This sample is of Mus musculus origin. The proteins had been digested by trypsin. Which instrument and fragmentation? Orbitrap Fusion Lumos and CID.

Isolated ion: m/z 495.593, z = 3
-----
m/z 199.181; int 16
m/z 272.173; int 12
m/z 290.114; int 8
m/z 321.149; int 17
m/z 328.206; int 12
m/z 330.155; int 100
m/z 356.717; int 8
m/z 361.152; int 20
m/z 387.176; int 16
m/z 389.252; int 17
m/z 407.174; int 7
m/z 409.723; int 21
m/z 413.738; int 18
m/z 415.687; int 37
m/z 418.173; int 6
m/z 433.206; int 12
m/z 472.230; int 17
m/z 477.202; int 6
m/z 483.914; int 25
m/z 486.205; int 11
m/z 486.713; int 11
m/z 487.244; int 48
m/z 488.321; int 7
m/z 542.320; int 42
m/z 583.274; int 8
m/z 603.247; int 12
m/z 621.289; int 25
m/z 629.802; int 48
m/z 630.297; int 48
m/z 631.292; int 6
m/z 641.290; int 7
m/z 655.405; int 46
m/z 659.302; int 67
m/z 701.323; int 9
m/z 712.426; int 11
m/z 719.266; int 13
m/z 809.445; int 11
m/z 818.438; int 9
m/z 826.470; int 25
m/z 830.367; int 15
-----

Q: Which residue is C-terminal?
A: The residue is arginine (R).

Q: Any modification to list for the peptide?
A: No reportable modification.

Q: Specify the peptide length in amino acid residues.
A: Length: 13 residues.

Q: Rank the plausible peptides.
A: IITDVIGNPEEER
Confidence: very high

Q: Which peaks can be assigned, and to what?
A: 330.155 is y5²⁺, 659.302 is y5, 629.802 is y11²⁺, 655.405 is b6, 542.320 is b5, 415.687 is y7²⁺, 826.470 is b8, 621.289 is y11-NH3²⁺, 472.230 is y8²⁺, 321.149 is y5-H2O²⁺, 387.176 is y6²⁺, 199.181 is a2, 830.367 is y7, 433.206 is y3, 712.426 is b7, 809.445 is b8-NH3, 407.174 is y7-NH3²⁺, 641.290 is y5-H2O

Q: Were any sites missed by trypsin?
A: Zero.